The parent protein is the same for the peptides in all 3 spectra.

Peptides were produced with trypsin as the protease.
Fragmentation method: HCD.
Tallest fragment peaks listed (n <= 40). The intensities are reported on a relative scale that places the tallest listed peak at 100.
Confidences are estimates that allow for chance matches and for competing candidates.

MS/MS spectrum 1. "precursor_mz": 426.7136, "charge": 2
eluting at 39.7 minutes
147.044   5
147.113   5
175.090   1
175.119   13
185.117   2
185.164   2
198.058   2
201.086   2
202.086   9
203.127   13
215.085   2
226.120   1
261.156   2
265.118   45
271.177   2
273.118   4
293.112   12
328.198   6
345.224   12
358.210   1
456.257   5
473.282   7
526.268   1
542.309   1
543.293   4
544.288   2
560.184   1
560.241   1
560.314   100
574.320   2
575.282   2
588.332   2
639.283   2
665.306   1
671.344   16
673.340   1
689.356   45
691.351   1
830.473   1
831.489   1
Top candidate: YESQGLR, probability 0.99
Matched peaks:
560.314,y5
265.118,a2
689.356,y6
671.344,y6-H2O
175.119,y1
293.112,b2
345.224,y3
473.282,y4
328.198,y3-NH3
456.257,y4-NH3
543.293,y5-NH3
273.118,SQG internal
271.177,y2-NH3
542.309,y5-H2O

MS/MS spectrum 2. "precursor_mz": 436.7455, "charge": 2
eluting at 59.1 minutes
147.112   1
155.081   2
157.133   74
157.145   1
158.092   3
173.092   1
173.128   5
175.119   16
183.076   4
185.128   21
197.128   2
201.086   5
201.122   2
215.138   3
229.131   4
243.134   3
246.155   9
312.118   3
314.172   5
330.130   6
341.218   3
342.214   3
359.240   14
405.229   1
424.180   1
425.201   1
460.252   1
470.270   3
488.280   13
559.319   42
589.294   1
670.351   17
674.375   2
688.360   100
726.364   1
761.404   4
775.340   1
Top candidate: AIEAELAR, probability 0.99
Matched peaks:
688.360,y6
157.133,a2
559.319,y5
185.128,b2
670.351,y6-H2O
175.119,y1
359.240,y3
488.280,y4
246.155,y2
330.130,EAE internal
201.086,EA internal
314.172,b3
229.131,y2-NH3
183.076,EA-H2O internal
312.118,EAE-H2O internal
215.138,IE-CO internal
342.214,y3-NH3
243.134,IE internal
470.270,y4-H2O
158.092,y1-NH3
173.092,EA-CO internal

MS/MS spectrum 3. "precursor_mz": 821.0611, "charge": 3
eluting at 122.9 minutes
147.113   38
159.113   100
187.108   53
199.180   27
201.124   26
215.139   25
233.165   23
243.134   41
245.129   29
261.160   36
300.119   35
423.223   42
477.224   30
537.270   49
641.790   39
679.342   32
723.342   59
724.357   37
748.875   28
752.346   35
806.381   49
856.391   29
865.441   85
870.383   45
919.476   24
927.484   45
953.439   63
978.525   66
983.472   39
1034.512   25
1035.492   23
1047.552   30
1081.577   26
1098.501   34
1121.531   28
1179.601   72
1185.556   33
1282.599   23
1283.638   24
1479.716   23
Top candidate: SVLEEHGLLSGGPSDIM(ox)WNFEK, probability 0.99
Matched peaks:
159.113,a2
865.441,b8
1179.601,b12
978.525,b9
723.342,y5
187.108,b2
537.270,y4
806.381,y6-CH4SO
870.383,y6
423.223,y3
243.134,LE internal
641.790,y10^2+
983.472,y7
147.113,y1
752.346,b7
300.119,PSD internal
1098.501,y8
1047.552,b10-H2O
1121.531,y9-CH4SO
201.124,LS internal
215.139,LE-CO internal
1282.599,y10

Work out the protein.
Glutathione peroxidase (B9G79_16700, A0A1Z3NC88, Bdellovibrio bacteriovorus).

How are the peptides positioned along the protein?
YESQGLR (52-58), SVLEEHGLLSGGPSDIMWNFEK (127-148), AIEAELAR (175-182).

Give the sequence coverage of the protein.
Coverage 20% (37/182 residues).